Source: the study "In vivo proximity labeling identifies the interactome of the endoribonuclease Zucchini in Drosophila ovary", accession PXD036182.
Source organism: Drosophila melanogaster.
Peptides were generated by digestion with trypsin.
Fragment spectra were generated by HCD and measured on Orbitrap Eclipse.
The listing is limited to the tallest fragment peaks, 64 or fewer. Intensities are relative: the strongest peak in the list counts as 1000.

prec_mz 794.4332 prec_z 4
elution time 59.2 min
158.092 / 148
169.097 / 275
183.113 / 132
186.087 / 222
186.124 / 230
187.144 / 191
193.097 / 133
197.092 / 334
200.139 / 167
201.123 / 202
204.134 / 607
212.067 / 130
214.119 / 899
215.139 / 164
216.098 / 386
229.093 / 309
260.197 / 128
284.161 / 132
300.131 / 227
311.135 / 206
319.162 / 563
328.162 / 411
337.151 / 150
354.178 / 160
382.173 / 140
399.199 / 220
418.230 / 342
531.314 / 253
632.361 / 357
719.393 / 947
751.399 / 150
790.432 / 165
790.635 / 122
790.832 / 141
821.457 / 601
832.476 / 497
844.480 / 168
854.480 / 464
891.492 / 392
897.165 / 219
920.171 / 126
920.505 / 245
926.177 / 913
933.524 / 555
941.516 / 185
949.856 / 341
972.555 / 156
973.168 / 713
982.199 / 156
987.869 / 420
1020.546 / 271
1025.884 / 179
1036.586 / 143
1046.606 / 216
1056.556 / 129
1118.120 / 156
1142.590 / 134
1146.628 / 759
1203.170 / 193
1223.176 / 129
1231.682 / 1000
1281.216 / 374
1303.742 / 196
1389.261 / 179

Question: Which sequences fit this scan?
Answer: VNNASQVGLGYQQKLRDGVTLTLSTLVDGK
Confidence in the match: firm, 99%

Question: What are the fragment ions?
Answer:
mz,ion
158.092,NA-CO internal
183.113,VT-H2O internal
186.087,NA internal
186.124,a2
187.144,TL-CO internal
197.092,b2-NH3
201.123,VT internal
204.134,y2
214.119,b2
215.139,TL internal
216.098,SQ internal
229.093,NN internal
300.131,NNA internal
311.135,b3-NH3
319.162,y3
328.162,b3
382.173,b4-NH3
399.199,b4
418.230,y4
531.314,y5
632.361,y6
719.393,y7
821.457,y23+++
832.476,y8
844.480,y16++
854.480,y24+++
897.165,y25+++
926.177,y26+++
933.524,y9
949.856,y27+++
972.555,y18++
987.869,y28+++
1025.884,y29+++
1036.586,y19++
1046.606,y10
1118.120,y20++
1146.628,y21++
1203.170,y22++
1223.176,y23-NH3++
1231.682,y23++
1281.216,y24++
1303.742,y13

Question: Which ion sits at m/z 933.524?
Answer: m/z 933.524 corresponds to y9, i.e. the last 9 residues (TLSTLVDGK), charge 1+.

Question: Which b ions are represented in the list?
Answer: b2, b3 and b4.

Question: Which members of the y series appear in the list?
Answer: y2, y3, y4, y5, y6, y7, y8, y9, y10, y13, y16, y18, y19, y20, y21, y22, y23, y24, y25, y26, y27, y28 and y29.